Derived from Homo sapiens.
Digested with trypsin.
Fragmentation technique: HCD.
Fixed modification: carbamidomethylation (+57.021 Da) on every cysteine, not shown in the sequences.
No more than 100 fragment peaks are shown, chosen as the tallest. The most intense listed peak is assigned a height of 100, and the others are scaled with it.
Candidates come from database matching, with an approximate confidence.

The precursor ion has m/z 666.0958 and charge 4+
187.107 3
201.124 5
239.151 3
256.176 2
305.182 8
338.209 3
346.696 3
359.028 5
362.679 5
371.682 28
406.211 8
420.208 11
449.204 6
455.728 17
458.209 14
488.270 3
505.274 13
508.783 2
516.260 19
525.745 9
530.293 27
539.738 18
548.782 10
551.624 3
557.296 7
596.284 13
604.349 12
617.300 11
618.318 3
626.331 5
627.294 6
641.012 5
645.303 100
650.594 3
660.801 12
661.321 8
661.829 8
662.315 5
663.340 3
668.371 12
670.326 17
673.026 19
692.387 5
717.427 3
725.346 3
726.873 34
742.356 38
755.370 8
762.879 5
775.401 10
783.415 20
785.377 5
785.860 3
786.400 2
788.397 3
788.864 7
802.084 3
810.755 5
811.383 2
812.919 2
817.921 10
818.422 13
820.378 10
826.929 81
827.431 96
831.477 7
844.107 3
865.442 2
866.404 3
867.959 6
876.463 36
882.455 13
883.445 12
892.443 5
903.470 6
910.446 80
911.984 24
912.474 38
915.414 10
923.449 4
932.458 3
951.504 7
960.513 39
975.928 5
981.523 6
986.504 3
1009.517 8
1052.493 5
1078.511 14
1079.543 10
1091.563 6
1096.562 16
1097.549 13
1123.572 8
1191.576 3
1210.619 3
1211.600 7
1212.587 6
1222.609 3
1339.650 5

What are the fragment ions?
305.18 [y(3)], 530.29 [y(5)], 1211.60 [y(10)], 1339.65 [y(11)], 670.33 [y(11)²⁺], 726.87 [y(12)²⁺], 826.93 [y(14)²⁺], 551.62 [y(14)³⁺], 876.46 [y(15)²⁺], 911.98 [y(16)²⁺], 960.51 [y(17)²⁺], 673.03 [y(18)³⁺], 256.18 [b(2)], 516.26 [b(4)], 645.30 [b(5)], 742.36 [b(6)], 371.68 [b(6)²⁺], 420.21 [b(7)²⁺], 910.45 [b(8)], 455.73 [b(8)²⁺], 1009.52 [b(9)], 548.78 [b(10)²⁺], 786.40 [b(20)³⁺], 1079.54 [y(9)-NH3], 661.32 [y(11)-H2O²⁺], 817.92 [y(14)-H2O²⁺], 818.42 [y(14)-NH3²⁺], 867.96 [y(15)-NH3²⁺], 903.47 [y(16)-NH3²⁺], 951.50 [y(17)-H2O²⁺], 239.15 [b(2)-NH3], 627.29 [b(5)-H2O], 362.68 [b(6)-H2O²⁺], 892.44 [b(8)-H2O], 882.46 [a(8)], 981.52 [a(9)], 187.11 [internal VS], 201.12 [internal SL], 661.83 [y(11)-H2O²⁺ 13C], 827.43 [y(14)²⁺ 13C]

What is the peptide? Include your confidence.
VRMEEPPAVSLLQDWSRHPQGTK, high, 99%

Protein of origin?
Spindlin interactor and repressor of chromatin-binding protein (SPINDOC, Q9BUA3), residues 328 to 350.

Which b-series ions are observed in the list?
b2, b4, b5, b6, b7, b8, b9, b10 and b20.

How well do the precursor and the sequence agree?
Calculated m/z 666.0946 implies an error of +1.8 ppm.